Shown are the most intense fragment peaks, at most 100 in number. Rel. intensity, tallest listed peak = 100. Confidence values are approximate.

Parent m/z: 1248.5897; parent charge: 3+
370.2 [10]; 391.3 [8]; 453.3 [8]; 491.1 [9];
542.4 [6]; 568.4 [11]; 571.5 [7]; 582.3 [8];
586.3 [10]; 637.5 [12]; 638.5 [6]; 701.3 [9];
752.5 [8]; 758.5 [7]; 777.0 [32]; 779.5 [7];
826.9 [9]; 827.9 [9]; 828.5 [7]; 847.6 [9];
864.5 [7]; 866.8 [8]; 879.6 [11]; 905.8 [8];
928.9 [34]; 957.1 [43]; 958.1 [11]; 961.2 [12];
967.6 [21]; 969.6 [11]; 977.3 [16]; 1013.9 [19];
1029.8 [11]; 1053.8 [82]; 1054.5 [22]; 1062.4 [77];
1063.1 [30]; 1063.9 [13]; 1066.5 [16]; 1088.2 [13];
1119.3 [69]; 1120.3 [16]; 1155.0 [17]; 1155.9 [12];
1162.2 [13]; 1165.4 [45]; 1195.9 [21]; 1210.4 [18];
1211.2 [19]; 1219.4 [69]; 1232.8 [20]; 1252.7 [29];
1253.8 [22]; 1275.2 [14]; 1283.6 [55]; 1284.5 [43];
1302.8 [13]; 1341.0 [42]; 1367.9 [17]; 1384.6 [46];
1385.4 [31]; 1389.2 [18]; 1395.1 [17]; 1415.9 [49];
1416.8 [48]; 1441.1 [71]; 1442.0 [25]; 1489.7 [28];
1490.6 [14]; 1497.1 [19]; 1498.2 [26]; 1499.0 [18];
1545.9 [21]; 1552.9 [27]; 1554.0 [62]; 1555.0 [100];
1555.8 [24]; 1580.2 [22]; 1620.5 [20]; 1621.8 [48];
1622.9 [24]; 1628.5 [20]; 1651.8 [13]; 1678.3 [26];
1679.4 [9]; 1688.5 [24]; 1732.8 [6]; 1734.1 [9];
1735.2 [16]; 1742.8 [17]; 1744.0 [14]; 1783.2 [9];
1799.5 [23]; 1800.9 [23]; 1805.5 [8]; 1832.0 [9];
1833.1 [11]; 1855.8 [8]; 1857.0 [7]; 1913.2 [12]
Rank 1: LC[Carbamidomethyl]KDGTWTTVLVDDM[Oxidation]LPC[Carbamidomethyl]DEAGC[Carbamidomethyl]LLFSQAQRK
P(correct): 85%
Competing matches: anything else 15%
Modified residues: carbamidomethylation on C2, oxidation on M15, carbamidomethylation on C18 and carbamidomethylation on C23
Molecular formula: C159H255N43O53S4
Theoretical neutral mass: 3742.7463 Da
Error: +0.3 ppm
Intensity explained: 19%
Cleavages seen: 8 of 31
From protein: Calpain-15 (CAPN15, O75808)
Interpreted peaks: 752.5 y19+++, 864.5 y7, 1119.3 b19++, 1219.4 b21++, 1341.0 y23++, 1384.6 b24++, 1441.1 b25++, 1489.7 b13, 1490.6 b13 iso1, 1621.8 b28++, 1799.5 b31++

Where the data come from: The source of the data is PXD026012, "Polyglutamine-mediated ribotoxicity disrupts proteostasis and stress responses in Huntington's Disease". The study covers Homo sapiens and Mus musculus. The sample: method: CID, ion trap MS/MS peak list (MaxQuant). enzyme=trypsin. MS2 resolution: low (0.5 m/z tolerance).